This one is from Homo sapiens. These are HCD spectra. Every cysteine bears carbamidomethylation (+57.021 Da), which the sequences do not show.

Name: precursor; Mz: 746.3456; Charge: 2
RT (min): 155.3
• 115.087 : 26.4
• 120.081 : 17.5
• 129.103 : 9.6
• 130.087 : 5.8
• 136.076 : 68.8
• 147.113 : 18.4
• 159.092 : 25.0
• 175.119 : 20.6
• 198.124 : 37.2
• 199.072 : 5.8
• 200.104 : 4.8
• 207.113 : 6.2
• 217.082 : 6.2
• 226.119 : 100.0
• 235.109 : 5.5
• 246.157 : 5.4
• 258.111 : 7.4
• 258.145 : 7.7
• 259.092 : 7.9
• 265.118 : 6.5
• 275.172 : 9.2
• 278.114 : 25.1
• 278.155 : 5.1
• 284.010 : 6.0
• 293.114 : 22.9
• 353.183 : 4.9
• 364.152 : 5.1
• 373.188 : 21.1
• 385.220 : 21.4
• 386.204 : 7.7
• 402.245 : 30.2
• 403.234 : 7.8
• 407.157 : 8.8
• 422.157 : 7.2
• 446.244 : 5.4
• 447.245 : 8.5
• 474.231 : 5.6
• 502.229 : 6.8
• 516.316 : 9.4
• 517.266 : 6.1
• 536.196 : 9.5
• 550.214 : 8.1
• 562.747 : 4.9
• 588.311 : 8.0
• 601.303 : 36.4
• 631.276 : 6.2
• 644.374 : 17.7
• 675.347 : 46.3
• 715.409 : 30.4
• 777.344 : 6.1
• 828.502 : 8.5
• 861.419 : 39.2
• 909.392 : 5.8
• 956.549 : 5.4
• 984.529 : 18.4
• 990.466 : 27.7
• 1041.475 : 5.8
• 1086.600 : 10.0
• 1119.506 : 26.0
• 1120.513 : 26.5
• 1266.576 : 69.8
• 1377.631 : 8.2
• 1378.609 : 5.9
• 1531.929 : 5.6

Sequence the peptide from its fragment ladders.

The precursor sits at m/z 746.3456 with charge 2+, so the neutral mass is 1490.677 Da.

Start at 19.018 (water plus a proton) and follow the y series from the C-terminus:
y1 175.119: +156.101 = R
y3 402.245: +227.126 = a gap that fits A + R, or L/I + N, or Q + V (order open)
y4 517.266: +115.021 = D
y5 588.311: +71.045 = A
y6 675.347: +87.036 = S
y7 861.419: +186.072 = W
y8 990.466: +129.047 = E
y9 1119.506: +129.040 = E
y10 1266.576: +147.070 = F
MH+ - last y ion: 225.11 = a gap that fits P + Q (order open)

b series, read from the N-terminus, starting from a proton (1.007):
b2 226.119: +225.112 = a gap that fits P + Q (order open)
b3 373.188: +147.069 = F
b4 502.229: +129.041 = E
b5 631.276: +129.047 = E

That gives [gap 225.112]FEEWSAD[gap 227.126]R; these steps do not settle the rest.

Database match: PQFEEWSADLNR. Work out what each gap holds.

Gap 225.112 -> PQ (225.111)
Gap 227.126 -> LN (227.127)
Total: 1490.679 Da calculated, 1490.677 Da from the precursor.

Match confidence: very strong
Ions assigned: 120.08 = imm F, 159.09 = imm W, 175.12 = y1, 198.12 = a2, 226.12 = b2, 259.09 = int(EE), 373.19 = b3, 385.22 = y3-NH3, 402.25 = y3, 502.23 = b4, 517.27 = y4, 588.31 = y5, 631.28 = b5, 675.35 = y6, 861.42 = y7, 990.47 = y8, 1119.51 = y9, 1120.51 = y9 isotope, 1266.58 = y10